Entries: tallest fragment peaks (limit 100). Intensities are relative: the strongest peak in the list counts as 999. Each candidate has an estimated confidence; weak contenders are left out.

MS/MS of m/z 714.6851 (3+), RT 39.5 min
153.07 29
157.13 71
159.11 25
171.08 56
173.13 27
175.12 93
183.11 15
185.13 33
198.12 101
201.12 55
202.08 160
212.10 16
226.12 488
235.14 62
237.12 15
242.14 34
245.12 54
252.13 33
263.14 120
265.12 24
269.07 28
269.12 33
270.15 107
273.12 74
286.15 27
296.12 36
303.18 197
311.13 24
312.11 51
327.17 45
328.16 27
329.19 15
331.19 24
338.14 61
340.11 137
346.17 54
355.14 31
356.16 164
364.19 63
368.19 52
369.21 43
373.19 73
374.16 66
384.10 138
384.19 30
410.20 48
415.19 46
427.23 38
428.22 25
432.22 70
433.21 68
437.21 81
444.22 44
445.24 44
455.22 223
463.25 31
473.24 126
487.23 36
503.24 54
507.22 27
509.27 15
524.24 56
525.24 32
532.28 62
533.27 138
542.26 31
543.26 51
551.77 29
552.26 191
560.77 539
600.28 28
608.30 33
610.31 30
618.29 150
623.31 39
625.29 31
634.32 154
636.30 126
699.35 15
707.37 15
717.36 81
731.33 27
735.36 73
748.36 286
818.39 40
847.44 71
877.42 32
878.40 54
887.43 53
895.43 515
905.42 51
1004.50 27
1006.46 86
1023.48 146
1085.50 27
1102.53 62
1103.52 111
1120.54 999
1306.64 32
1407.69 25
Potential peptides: {"SGGATVYVTSVPQFNTTEQR": 0.99}
Calculated monoisotopic mass: 2141.0389 Da
Mass error: -2.5 ppm
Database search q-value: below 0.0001
Precursor neutral mass: 2141.033 Da
Peak annotations: 173.13 -> internal-TV-CO; 175.12 -> y1; 183.11 -> internal-TV-H2O; 198.12 -> internal-PQ-CO; 201.12 -> internal-TV; 202.08 -> b3; 226.12 -> internal-PQ; 235.14 -> internal-VY-CO; 245.12 -> a4; 263.14 -> internal-VY; 273.12 -> b4; 286.15 -> y2-NH3; 303.18 -> y2; 346.17 -> a5; 356.16 -> b5-H2O; 364.19 -> internal-TVY; 373.19 -> internal-PQF; 374.16 -> b5; 415.19 -> y3-NH3; 432.22 -> y3; 445.24 -> a6; 455.22 -> b6-H2O; 463.25 -> internal-TVYV; 473.24 -> b6; 487.23 -> internal-PQFN; 503.24 -> y8-H2O++; 533.27 -> y4; 551.77 -> y9-H2O++; 552.26 -> y9-NH3++; 560.77 -> y9++; 610.31 -> y10++; 618.29 -> b7-H2O; 634.32 -> y5; 636.30 -> b7; 707.37 -> a8; 717.36 -> b8-H2O; 731.33 -> y6-NH3; 735.36 -> b8; 748.36 -> y6; 877.42 -> y7-H2O; 878.40 -> y7-NH3; 895.43 -> y7; 1004.50 -> b11-H2O; 1006.46 -> y8-NH3; 1023.48 -> y8; 1102.53 -> y9-H2O; 1103.52 -> y9-NH3; 1120.54 -> y9; 1306.64 -> y11; 1407.69 -> y12

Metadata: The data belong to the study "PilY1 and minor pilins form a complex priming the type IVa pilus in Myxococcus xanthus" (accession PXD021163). Species sampled: Myxococcus xanthus DK 1622. Protein digestion was performed with trypsin. Data acquired on Q Exactive.